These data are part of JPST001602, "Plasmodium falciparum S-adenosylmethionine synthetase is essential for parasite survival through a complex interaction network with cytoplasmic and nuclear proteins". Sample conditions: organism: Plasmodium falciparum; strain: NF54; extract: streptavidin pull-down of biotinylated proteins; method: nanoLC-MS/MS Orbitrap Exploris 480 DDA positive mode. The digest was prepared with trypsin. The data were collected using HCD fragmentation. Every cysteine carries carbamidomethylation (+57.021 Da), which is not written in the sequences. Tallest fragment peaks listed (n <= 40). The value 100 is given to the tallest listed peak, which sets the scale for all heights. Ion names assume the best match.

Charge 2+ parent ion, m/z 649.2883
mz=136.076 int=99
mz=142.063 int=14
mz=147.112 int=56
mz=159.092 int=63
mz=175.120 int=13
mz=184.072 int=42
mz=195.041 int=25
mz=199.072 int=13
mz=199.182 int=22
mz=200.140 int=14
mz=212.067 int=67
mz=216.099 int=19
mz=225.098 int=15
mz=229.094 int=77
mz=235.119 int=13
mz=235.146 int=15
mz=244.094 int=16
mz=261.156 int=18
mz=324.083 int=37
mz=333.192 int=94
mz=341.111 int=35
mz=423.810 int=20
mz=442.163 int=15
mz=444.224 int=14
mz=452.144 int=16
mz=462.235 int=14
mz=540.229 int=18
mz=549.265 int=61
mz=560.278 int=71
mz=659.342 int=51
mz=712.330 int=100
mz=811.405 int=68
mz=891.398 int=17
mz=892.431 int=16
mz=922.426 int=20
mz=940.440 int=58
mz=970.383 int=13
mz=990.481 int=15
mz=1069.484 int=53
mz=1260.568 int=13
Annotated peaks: y5 at 712.330; immonium Y at 136.076; y2 at 333.192; b2 at 229.094; y6 at 811.405; b2-NH3 at 212.067; immonium W at 159.092; y4 at 549.265; y7 at 940.440; y1 at 147.112; y8 at 1069.484; b3-NH3 at 341.111; y7-H2O at 922.426; internal NE-CO at 216.099; internal NE at 244.094; y3-H2O at 444.224; y3 at 462.235
Peptide matches:
  NNEEVYSEWK (99%)
Modified residues: none; Molecular formula: C57H80N14O21; Calculated monoisotopic mass: 1296.5622 Da; Error: -0.2 ppm; Intensity explained: 64%; Backbone bonds with an ion: 8 of 9; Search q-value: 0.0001; Observed mass: 1296.562 Da